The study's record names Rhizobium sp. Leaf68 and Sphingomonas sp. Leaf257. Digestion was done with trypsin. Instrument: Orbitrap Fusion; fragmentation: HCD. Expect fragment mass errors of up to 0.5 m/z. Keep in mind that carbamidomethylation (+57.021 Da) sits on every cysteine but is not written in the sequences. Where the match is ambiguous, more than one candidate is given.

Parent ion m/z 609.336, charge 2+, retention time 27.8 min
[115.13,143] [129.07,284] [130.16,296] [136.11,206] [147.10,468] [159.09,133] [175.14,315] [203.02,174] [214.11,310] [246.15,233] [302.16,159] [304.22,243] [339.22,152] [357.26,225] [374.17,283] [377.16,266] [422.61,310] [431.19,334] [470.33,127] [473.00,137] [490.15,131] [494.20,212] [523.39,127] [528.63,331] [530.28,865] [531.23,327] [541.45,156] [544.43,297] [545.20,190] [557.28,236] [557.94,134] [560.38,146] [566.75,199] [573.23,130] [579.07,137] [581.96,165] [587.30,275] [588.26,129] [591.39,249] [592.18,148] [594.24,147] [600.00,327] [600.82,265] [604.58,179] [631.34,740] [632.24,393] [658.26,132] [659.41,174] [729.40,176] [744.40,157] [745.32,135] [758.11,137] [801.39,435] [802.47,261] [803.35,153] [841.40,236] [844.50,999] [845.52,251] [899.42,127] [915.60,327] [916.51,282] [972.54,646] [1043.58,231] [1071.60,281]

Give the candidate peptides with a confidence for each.
YGRPAIADQVK (confident)

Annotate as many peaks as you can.
- y(1)-H2O, 129.07
- y(1), 147.10
- b(2)-H2O, 203.02
- y(2), 246.15
- y(3)-NH3, 357.26
- y(3), 374.17
- b(3), 377.16
- y(5), 560.38
- prec-H2O^2+, 600.00
- b(6), 658.26
- b(7), 729.40
- y(7), 744.40
- y(8), 841.40
- b(8), 844.50
- b(8) 13C, 845.52
- b(9), 972.54
- a(10), 1043.58
- b(10), 1071.60

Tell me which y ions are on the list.
y1, y2, y3, y5, y7 and y8.

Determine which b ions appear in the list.
b3, b6, b7, b8, b9 and b10.

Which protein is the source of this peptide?
Ferrochelatase (hemH, A0ABU5LUP9, Sphingomonas sanguinis), residues 111 to 121.

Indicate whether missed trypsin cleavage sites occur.
No site was missed.